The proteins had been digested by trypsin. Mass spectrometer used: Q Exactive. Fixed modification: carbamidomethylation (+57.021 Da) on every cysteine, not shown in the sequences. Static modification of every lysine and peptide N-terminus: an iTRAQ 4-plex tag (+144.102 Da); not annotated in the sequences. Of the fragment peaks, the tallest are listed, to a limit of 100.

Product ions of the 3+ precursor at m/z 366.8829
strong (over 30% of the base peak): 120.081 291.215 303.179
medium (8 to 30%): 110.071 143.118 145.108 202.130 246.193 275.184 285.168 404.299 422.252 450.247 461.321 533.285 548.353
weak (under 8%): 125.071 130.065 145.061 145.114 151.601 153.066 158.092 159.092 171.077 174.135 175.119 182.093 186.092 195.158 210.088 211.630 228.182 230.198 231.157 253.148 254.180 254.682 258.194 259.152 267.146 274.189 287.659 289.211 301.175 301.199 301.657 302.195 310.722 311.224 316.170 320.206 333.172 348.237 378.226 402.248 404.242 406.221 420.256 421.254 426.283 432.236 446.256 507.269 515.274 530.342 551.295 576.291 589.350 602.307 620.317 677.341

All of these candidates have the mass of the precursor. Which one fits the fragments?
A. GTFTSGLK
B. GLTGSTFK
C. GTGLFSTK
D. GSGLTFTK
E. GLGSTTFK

A - GTFTSGLK. Matches among the b and y ions: 8 for A, 2 for B, 3 for C, 2 for D and 2 for E.

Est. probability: 99%
Fragment assignments: 291.215 [y1], 303.179 [b2], 120.081 [immonium F], 422.252 [a3], 461.321 [y3], 275.184 [a2], 404.299 [y2], 202.130 [b1], 533.285 [b4-H2O], 450.247 [b3], 548.353 [y4], 145.108 [tag ion], 285.168 [b2-H2O], 174.135 [a1], 432.236 [b3-H2O], 530.342 [y4-H2O], 274.189 [y1-NH3], 145.061 [int SG], 620.317 [b5-H2O], 677.341 [b6-H2O], 551.295 [b4]